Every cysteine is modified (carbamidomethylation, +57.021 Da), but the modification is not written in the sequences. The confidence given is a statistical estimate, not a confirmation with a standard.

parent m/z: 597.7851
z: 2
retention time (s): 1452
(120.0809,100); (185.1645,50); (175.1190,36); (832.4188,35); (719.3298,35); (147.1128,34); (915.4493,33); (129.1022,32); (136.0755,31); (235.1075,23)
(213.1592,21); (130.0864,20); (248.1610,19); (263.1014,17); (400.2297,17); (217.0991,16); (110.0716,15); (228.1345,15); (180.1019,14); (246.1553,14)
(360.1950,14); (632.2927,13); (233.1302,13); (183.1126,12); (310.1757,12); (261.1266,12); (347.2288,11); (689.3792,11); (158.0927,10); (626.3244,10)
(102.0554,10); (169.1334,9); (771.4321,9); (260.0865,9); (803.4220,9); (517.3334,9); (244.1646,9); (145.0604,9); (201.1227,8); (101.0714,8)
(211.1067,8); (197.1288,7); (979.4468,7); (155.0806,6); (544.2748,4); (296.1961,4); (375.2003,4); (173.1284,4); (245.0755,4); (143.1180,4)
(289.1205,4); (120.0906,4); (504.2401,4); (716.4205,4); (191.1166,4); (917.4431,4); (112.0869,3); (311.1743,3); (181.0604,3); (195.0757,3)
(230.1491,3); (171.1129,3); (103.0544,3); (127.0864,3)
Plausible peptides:
1. FDENGDGIVTK (high, 99%)
Modifications: none
Chemical formula: C51H79N13O20
Calculated mass: 1193.5564 Da
Precursor mass error: -0.7 ppm
Share of listed intensity explained: 37%
Bonds covered: 7 of 10
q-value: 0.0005
Source protein: Proline dehydrogenase (PTTT1_LOCUS7017, A0A8J9RZQ4)
Protein positions: 188-198
Order not fixed by the main ion series: F1-D2, G5-D6, G7-I8
Explained peaks:
| m/z | ion |
|---|---|
| 147.1128 | y1 |
| 248.1610 | y2 |
| 347.2288 | y3 |
| 517.3334 | y5 |
| 689.3792 | y7 |
| 803.4220 | y8 |
| 263.1014 | b2 |
| 129.1022 | y1-H2O |
| 130.0864 | y1-NH3 |
| 230.1491 | y2-H2O |
| 915.4493 | y9-NH3 |
| 235.1075 | a2 |
| 102.0554 | imm. E |
| 120.0809 | imm. F |
Further peaks fit a co-eluting peptide: VIM[Oxidation]LSQEEAR/2 at m/z 596.31, with y1 175.1190, b2 213.1592, y2 246.1553, b3 360.1950, y3 375.2003, y4 504.2401, y6 719.3298, y7 832.4188, y8 979.4468

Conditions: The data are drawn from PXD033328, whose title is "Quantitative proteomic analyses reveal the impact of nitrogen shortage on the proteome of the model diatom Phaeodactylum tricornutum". Sample from Phaeodactylum tricornutum. Recorded for this sample: strain: Pt1 CCMP2561; material: cells; time: 7 days. Digested with trypsin. Mass spectrometer Q Exactive HF, fragmentation HCD.